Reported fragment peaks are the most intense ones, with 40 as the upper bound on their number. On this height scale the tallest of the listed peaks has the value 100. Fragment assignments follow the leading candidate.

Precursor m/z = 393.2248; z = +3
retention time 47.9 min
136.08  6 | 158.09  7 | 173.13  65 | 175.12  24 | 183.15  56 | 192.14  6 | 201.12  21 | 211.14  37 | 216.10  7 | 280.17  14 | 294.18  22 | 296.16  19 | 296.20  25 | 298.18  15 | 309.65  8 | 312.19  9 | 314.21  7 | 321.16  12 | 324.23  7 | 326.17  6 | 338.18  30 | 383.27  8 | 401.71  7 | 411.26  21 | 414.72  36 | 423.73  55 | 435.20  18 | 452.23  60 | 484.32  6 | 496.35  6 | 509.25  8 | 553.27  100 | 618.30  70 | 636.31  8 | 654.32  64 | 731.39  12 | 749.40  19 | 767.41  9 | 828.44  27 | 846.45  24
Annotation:
ion	m/z
y(1)	175.12
y(2)	338.18
y(3)	452.23
y(4)	553.27
y(5)	654.32
y(6)	767.41
b(2)	201.12
b(3)	314.21
b(4)	411.26
y(1)-17	158.09
y(2)-17	321.16
y(3)-17	435.20
y(5)-18	636.31
y(6)-18	749.40
y(7)-18	846.45
y(7)-18^2	423.73
b(3)-18	296.20
a(2)	173.13
a(4)	383.27
internal LP-28	183.15
internal LP	211.14
internal TN	216.10
internal SLP-18	280.17
internal PLT-18	294.18
internal SLP	298.18
internal PLT	312.19
internal LPL	324.23
immonium Y	136.08
Interpretation: LSLPLTTNYR
P(correct): 99%
Mods: none
Calculated mass: 1176.6503 Da
Mass error: +1.9 ppm
Matched intensity: 78%
Measured neutral mass: 1176.653 Da

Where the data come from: The sample analysed here came from Homo sapiens. Proteins were subjected to digestion with trypsin. The fragmentation method was HCD.